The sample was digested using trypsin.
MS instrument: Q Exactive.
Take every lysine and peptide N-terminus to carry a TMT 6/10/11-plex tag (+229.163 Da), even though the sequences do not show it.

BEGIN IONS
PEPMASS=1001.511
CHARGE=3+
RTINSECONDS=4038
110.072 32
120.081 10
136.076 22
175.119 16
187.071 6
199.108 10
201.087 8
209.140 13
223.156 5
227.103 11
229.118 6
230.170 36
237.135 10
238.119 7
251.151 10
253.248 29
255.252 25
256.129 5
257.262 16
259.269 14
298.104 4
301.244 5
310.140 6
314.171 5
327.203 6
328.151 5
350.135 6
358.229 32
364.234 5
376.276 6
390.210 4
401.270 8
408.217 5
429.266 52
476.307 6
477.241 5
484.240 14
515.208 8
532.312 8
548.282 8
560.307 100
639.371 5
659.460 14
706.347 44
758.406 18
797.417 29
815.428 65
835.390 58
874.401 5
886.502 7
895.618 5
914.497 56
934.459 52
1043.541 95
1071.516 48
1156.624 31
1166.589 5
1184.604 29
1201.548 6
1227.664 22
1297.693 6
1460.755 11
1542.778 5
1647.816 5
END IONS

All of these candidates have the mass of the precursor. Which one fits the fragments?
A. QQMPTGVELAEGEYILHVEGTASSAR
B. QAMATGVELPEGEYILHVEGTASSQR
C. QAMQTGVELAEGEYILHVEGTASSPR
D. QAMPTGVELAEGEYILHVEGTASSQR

D, namely QAMPTGVELAEGEYILHVEGTASSQR. Matching the b and y ions to the spectrum gives 3 for A, 16 for B, 4 for C and 21 for D.

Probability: 0.99
Marked peaks: 110.07 imm H, 136.08 imm Y, 175.12 y1, 187.07 int(EG), 199.11 int(PT), 201.09 int(AE), 209.14 int(HV-CO), 223.16 int(LH-CO), 229.12 int(VE), 230.17 cleaved tag, 237.14 int(HV), 238.12 int(PTG-H2O), 251.15 int(LH), 256.13 int(PTG), 314.17 int(ELA), 350.14 int(GEY), 358.23 b1, 364.23 int(ILH), 390.21 y3, 401.27 a2, 429.27 b2, 477.24 y4, 484.24 int(PTGVE), 532.31 a3, 548.28 y5, 560.31 b3, 706.35 y7, 758.41 b5, 797.42 b6-H2O, 815.43 b6, 835.39 y8, 886.50 a7, 914.50 b7, 934.46 y9, 1043.54 b8, 1071.52 y10, 1156.62 b9, 1166.59 y11-H2O, 1184.60 y11, 1227.66 b10, 1297.69 y12, 1460.76 y13, 1542.78 b13